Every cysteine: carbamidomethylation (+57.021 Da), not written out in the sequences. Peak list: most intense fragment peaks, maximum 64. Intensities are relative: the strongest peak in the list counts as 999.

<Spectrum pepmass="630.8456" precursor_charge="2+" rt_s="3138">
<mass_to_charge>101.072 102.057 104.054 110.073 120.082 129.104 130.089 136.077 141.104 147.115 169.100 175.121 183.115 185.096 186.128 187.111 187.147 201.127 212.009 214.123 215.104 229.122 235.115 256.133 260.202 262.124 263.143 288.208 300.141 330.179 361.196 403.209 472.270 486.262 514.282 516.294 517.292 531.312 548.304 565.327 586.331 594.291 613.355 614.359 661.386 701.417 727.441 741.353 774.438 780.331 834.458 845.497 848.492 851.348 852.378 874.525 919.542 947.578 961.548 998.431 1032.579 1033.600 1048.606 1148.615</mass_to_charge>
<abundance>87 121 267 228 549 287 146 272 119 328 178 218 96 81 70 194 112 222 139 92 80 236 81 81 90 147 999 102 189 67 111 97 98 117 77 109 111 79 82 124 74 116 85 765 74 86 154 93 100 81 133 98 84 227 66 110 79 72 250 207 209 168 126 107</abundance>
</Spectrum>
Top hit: MPASFLPPSSVK, near certain
PTMs: none
Monoisotopic mass: 1259.6584 Da
Matched intensity: 34%
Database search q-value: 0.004
Protein match: Squalene monooxygenase (SQLE, Q14534)
Residues: 388-399
Taxon: Homo sapiens
Neutral mass: 1259.677 Da
Cleavage: one end was not made by the enzyme
Annotated peaks: 147.115 y1, 614.359 y6, 727.441 y7, 874.525 y8, 961.548 y9, 1032.579 y10, 565.327 y11(2+), 300.141 b3, 129.104 y1-H2O, 130.089 y1-NH3, 472.270 y9-H2O(2+), 256.133 int PAS, 104.054 Imm-M, 120.082 Imm-F

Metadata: Species: Homo sapiens. The enzyme used for digestion was trypsin. Instrument: Q Exactive (fragmentation by HCD).